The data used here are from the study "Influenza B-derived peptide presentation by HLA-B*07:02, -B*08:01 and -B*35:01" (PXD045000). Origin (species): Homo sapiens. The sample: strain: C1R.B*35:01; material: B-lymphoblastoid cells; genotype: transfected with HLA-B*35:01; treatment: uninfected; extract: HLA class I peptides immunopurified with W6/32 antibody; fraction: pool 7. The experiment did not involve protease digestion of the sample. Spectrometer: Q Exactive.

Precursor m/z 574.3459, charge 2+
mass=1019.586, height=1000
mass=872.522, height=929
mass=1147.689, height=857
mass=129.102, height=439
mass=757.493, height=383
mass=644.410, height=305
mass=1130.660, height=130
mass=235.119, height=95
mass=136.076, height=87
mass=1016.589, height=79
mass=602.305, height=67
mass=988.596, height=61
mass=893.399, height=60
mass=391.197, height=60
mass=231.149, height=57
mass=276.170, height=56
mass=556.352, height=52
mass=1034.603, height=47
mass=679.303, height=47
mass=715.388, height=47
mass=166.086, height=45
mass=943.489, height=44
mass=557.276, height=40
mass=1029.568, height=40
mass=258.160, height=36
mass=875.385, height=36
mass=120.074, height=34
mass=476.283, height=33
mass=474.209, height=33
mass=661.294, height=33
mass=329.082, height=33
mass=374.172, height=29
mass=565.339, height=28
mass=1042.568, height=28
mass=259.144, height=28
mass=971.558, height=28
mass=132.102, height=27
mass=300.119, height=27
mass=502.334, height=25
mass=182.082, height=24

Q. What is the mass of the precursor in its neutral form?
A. First m/z − 1.00728, then × 2: 1146.677 Da.

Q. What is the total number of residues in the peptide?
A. Residue count: 10.

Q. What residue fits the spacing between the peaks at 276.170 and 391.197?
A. Delta = 115.027; match: aspartate (D) (residue mass 115.027).

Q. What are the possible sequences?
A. KFDLAARTLL
ID confidence: confident, 99%

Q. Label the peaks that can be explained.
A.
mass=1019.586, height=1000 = y9
mass=872.522, height=929 = y8
mass=1147.689, height=857 = p
mass=129.102, height=439 = unassigned
mass=757.493, height=383 = y7
mass=644.410, height=305 = y6
mass=1130.660, height=130 = unassigned
mass=235.119, height=95 = unassigned
mass=136.076, height=87 = unassigned
mass=1016.589, height=79 = b9
mass=602.305, height=67 = unassigned
mass=988.596, height=61 = a9
mass=893.399, height=60 = unassigned
mass=391.197, height=60 = b3
mass=231.149, height=57 = unassigned
mass=276.170, height=56 = b2
mass=556.352, height=52 = unassigned
mass=1034.603, height=47 = unassigned
mass=679.303, height=47 = unassigned
mass=715.388, height=47 = unassigned
mass=166.086, height=45 = unassigned
mass=943.489, height=44 = unassigned
mass=557.276, height=40 = unassigned
mass=1029.568, height=40 = unassigned
mass=258.160, height=36 = b2-H2O
mass=875.385, height=36 = unassigned
mass=120.074, height=34 = unassigned
mass=476.283, height=33 = unassigned
mass=474.209, height=33 = unassigned
mass=661.294, height=33 = unassigned
mass=329.082, height=33 = unassigned
mass=374.172, height=29 = b3-NH3
mass=565.339, height=28 = p-H2O²⁺
mass=1042.568, height=28 = unassigned
mass=259.144, height=28 = b2-NH3
mass=971.558, height=28 = unassigned
mass=132.102, height=27 = y1
mass=300.119, height=27 = unassigned
mass=502.334, height=25 = y4
mass=182.082, height=24 = unassigned

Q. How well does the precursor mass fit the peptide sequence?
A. Computed m/z 574.3453, giving +1.0 ppm error.

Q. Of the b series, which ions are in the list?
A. b2, b3 and b9.